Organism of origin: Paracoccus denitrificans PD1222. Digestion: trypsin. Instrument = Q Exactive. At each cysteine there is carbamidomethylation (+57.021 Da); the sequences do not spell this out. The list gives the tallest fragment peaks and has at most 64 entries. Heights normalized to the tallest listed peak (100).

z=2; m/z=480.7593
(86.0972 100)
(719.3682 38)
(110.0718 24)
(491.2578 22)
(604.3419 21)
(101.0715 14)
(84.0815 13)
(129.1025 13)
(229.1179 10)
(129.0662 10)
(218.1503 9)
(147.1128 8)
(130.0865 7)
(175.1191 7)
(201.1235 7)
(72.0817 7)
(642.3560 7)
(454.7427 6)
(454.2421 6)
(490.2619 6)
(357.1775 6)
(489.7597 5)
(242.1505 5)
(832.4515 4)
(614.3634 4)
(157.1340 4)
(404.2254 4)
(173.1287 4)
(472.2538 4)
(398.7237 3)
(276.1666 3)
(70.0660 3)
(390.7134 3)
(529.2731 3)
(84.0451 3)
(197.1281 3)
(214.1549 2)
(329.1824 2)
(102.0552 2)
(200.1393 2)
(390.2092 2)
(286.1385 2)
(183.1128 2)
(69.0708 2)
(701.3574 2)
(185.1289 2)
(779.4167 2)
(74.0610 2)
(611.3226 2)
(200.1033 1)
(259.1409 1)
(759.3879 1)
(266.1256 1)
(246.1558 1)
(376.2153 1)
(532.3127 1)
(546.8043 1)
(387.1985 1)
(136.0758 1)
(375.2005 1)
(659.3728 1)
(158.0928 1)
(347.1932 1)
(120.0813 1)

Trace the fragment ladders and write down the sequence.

The precursor at m/z 480.7593 with charge 2+ has a neutral mass of 959.504 Da.

y ions: C-terminus first, starting mass water plus a proton (19.018):
y1 175.1191: +156.1013 = R
y2 276.1666: +101.0475 = T
y3 404.2254: +128.0588 = Q
y4 491.2578: +87.0324 = S
y5 604.3419: +113.0841 = L/I
y6 719.3682: +115.0263 = D
y7 832.4515: +113.0833 = L/I
What is left from the last y ion to MH+: 128.06 = possibly Q, or A + G

b ladder as read from the N-terminus, with a proton (1.007) as the base:
b? 129.0662: +128.0589 = possibly Q, or A + G
b? 242.1505: +113.0843 = L/I
b? 357.1775: +115.0270 = D

Combined: [128.0589]LDLSQTR. These steps give only the mass of each gap. Each L may be isoleucine.

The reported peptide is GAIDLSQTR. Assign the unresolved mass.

128.0589: GA, 128.059 by calculation
Total: 959.504 Da calculated, 959.504 Da from the precursor.

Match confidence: near certain
What each peak is:
ion	m/z
immonium T	74.0610
immonium Q-NH3	84.0451
immonium L/I	86.0972
a2	101.0715
b2	129.0662
internal AI-CO	157.1340
y1-NH3	158.0928
internal LS-CO	173.1287
y1	175.1191
internal LS-H2O	183.1128
internal AI	185.1289
internal LS	201.1235
a3	214.1549
internal ID	229.1179
b3	242.1505
y2-NH3	259.1409
y2	276.1666
a4	329.1824
b4	357.1775
y3-NH3	387.1985
y3	404.2254
y4	491.2578
y5	604.3419
y6-H2O	701.3574
y6	719.3682
y7	832.4515
Likely interfering peptide: RLSDGLHQAIEAK, 3+, precursor 479.93. Ions: y1 147.1128, y2 218.1503, y3 347.1932, b4 472.2538, b5 529.2731, b6 642.3560, y6 659.3728, b7 779.4167